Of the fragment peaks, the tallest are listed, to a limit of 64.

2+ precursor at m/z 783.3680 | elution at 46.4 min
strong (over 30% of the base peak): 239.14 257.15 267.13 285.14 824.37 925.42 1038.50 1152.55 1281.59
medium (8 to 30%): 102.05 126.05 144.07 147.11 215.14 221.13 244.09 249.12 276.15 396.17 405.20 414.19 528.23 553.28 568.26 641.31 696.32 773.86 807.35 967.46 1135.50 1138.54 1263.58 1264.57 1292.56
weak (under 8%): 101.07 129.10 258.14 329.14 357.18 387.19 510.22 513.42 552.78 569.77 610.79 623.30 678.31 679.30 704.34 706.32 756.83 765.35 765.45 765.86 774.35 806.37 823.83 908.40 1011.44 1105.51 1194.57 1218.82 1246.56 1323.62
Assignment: [+42.0106]-EIENLTQQYEEK 99%
Mods: acetylation on the N-terminus
Elemental formula: C67H104N16O27
Error: -2.7 ppm
Share of listed intensity explained: 72%
Bond coverage: 10 of 11
Annotated peaks:
147.11	y1
276.15	y2
405.20	y3
568.26	y4
696.32	y5
824.37	y6
925.42	y7
1038.50	y8
1152.55	y9
1281.59	y10
285.14	b2
414.19	b3
528.23	b4
641.31	b5
129.10	y1-H2O
258.14	y2-H2O
387.19	y3-H2O
678.31	y5-H2O
679.30	y5-NH3
806.37	y6-H2O
807.35	y6-NH3
908.40	y7-NH3
1263.58	y10-H2O
1264.57	y10-NH3
267.13	b2-H2O
396.17	b3-H2O
510.22	b4-H2O
623.30	b5-H2O
144.07	a1
257.15	a2
215.14	internal LT
244.09	internal EN
357.18	internal IEN
102.05	immonium E

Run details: The sample was prepared from Homo sapiens. Enzyme: trypsin. Note that fragmentation was by HCD.